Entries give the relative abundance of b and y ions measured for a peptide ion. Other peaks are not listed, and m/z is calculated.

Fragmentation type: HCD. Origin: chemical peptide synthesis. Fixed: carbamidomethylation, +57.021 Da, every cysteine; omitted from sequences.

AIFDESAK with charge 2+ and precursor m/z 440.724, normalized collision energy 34
147.113/16% = y1|185.128/15% = b2|218.150/15% = y2|305.182/27% = y3|348.664/2% = y6++|434.225/29% = y4|
549.251/30% = y5|696.320/100% = y6|809.404/3% = y7

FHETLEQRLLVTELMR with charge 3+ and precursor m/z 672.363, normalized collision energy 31
175.119/5% = y1|285.135/44% = b2|414.177/9% = b3|419.243/3% = y3|577.801/2% = b9++|629.869/16% = y10++|
634.343/3% = b10++|649.334/4% = y5|694.390/5% = y11++|748.402/4% = y6|750.932/8% = y12++|757.352/3% = b6|
798.923/1% = b13++|801.456/33% = y13++|861.486/2% = y7|865.977/100% = y14++|934.507/4% = y15++|974.570/1% = y8

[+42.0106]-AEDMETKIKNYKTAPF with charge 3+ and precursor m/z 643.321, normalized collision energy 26
243.098/15% = b2|263.139/100% = y2|334.176/8% = y3|358.124/26% = b3|484.764/6% = y8++|489.165/5% = b4|
541.306/5% = y9++|605.353/4% = y10++|618.208/3% = b5|655.877/23% = y11++|719.255/2% = b6|720.398/29% = y12++|
726.382/5% = y6|747.369/4% = b12++|785.919/36% = y13++|833.411/22% = b14++|840.425/15% = y7|843.432/62% = y14++|
907.953/31% = y15++|960.434/7% = b8|968.520/5% = y8|1081.604/4% = y9

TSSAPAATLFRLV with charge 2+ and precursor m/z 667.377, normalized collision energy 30
189.087/21% = b2|276.119/11% = b3|347.156/8% = b4|494.303/44% = y9++|529.821/3% = y10++|748.472/15% = y6|
819.509/18% = y7|890.546/14% = y8|987.599/100% = y9|1058.636/5% = y10|1145.668/11% = y11

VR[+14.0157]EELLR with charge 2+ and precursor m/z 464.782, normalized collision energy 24
175.119/100% = y1|270.192/7% = b2|288.203/7% = y2|399.235/11% = b3|401.287/33% = y3|415.248/3% = y6++|
528.278/36% = b4|530.330/14% = y4|641.362/41% = b5|659.372/43% = y5|754.446/91% = b6

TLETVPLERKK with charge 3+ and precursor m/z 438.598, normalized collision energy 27
147.113/5% = y1|215.139/28% = b2|344.182/5% = b3|385.748/56% = y6++|431.309/3% = y3|435.282/13% = y7++|
445.229/2% = b4|485.806/16% = y8++|550.327/100% = y9++|560.352/4% = y4|606.869/15% = y10++|673.436/5% = y5|
770.488/76% = y6|869.557/4% = y7|970.604/2% = y8

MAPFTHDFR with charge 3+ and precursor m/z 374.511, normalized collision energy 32
175.119/21% = y1|203.085/9% = b2|287.640/24% = y4++|322.187/100% = y2|338.164/14% = y5++|343.160/3% = b6++|
411.698/7% = y6++|437.214/19% = y3|460.225/7% = y7++|574.273/23% = y4|675.321/43% = y5|822.389/33% = y6|
919.442/2% = y7

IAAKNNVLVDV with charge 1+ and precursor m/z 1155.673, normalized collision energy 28
185.128/7% = b2|384.261/10% = b4|498.303/20% = b5|612.346/23% = b6|711.415/97% = b7|824.499/74% = b8|
900.515/12% = y8|923.567/100% = b9|971.552/11% = y9|1038.594/52% = b10|1042.589/5% = y10

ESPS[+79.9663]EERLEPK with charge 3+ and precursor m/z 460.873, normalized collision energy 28
147.113/13% = y1|217.082/17% = b2|244.166/100% = y2|321.700/4% = y5++|386.222/26% = y6++|450.743/13% = y7++|
582.768/17% = y9++|626.284/9% = y10++

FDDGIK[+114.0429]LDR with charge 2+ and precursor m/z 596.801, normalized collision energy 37
175.119/94% = y1|263.103/27% = b2|290.146/28% = y2|378.130/10% = b3|379.730/8% = y5++|403.230/55% = y3|
645.368/100% = y4|758.452/32% = y5|815.473/77% = y6|930.500/88% = y7|1045.527/58% = y8

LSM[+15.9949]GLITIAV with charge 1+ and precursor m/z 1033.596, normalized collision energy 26
201.123/3% = b2|405.180/31% = b4|516.339/8% = y5|518.264/100% = b5|631.348/93% = b6|732.396/79% = b7|
845.480/75% = b8|916.517/49% = b9

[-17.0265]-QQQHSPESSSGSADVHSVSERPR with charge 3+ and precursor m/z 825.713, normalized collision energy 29
175.119/2% = y1|240.098/3% = b2|272.172/4% = y2|368.156/3% = b3|415.728/2% = y7++|428.273/4% = y3|
484.257/4% = y8++|505.215/20% = b4|533.791/20% = y9++|591.305/2% = y10++|592.247/35% = b5|785.882/5% = y15++|
818.343/4% = b7|829.398/13% = y16++|830.448/3% = y7|866.862/2% = b17++|905.375/2% = b8|942.446/100% = y18++|
985.962/54% = y19++|1024.433/2% = b20++|1054.491/10% = y20++|1066.575/4% = y9|1409.556/5% = b14

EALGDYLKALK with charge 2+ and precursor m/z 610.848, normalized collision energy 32
147.113/41% = y1|201.087/88% = b2|260.197/23% = y2|314.171/7% = b3|331.234/31% = y3|368.242/7% = y6++|
371.193/1% = b4|425.755/8% = y7++|454.266/28% = y8++|459.329/29% = y4|486.219/3% = b5|510.808/62% = y9++|
546.327/16% = y10++|572.413/21% = y5|735.476/32% = y6|850.503/23% = y7|907.525/100% = y8|961.499/12% = b9|
1020.609/30% = y9|1074.583/8% = b10|1091.646/3% = y10

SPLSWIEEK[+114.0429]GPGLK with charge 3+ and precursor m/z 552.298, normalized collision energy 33
147.113/23% = y1|185.092/41% = b2|260.197/7% = y2|298.176/25% = b3|317.218/5% = y3|357.219/11% = y6++|
385.208/16% = b4|414.271/31% = y4|421.740/3% = y7++|471.293/100% = y5|486.261/4% = y8++|542.803/12% = y9++|
571.287/16% = b5|592.801/3% = b9++|635.843/15% = y10++|679.359/27% = y11++|684.372/15% = b6|713.430/42% = y6|
735.901/14% = y12++|784.428/8% = y13++|813.414/7% = b7|842.473/43% = y7|942.457/5% = b8|971.516/71% = y8|
1084.600/30% = y9|1270.679/2% = y10|1357.711/5% = y11